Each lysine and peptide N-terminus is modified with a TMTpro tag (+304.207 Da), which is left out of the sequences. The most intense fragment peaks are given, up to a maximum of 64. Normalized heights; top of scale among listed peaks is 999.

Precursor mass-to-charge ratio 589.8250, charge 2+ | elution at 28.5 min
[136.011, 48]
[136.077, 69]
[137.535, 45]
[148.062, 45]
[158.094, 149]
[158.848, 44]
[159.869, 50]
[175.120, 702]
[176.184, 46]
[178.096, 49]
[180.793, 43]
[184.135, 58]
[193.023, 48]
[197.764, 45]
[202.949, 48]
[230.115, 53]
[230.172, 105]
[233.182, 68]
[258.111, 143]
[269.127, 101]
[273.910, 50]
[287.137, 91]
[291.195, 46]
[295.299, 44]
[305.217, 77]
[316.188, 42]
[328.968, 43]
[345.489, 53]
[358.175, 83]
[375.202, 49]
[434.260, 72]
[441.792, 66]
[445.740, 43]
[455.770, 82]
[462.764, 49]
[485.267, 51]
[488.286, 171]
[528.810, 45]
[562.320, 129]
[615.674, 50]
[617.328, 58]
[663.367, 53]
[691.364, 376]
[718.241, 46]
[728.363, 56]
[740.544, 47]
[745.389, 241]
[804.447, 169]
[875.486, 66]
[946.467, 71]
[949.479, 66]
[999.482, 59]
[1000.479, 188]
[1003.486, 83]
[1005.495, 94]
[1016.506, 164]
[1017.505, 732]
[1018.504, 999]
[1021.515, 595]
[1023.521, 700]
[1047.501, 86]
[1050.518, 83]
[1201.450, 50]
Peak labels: 158.094 is y1-NH3 | 175.120 is y1 | 287.137 is y2-NH3 | 305.217 is intact tag | 358.175 is y3-NH3 | 375.202 is y3 | 434.260 is b1 | 488.286 is y4 | 562.320 is b2 | 617.328 is y5 | 663.367 is a3 | 691.364 is b3 | 728.363 is y6-NH3 | 745.389 is y6 | 804.447 is b4 | 875.486 is b5
Assignment: EQELAER (prob. 0.99)
Mods: only the fixed ones
Calculated monoisotopic mass: 1177.6264 Da
Matched intensity: 30%
Bonds covered: 6 of 6
Stretches of unproven order: none

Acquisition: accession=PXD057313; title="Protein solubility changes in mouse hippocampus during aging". This sample is of Mus musculus origin. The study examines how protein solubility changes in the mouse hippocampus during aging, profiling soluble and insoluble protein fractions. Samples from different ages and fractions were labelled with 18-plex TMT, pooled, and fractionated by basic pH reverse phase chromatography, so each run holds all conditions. The sample: run type: fraction series; material: hippocampus; fraction: 7. Digestion of the proteins employed trypsin. The spectra come from Orbitrap Exploris 480, and fragmentation was by HCD.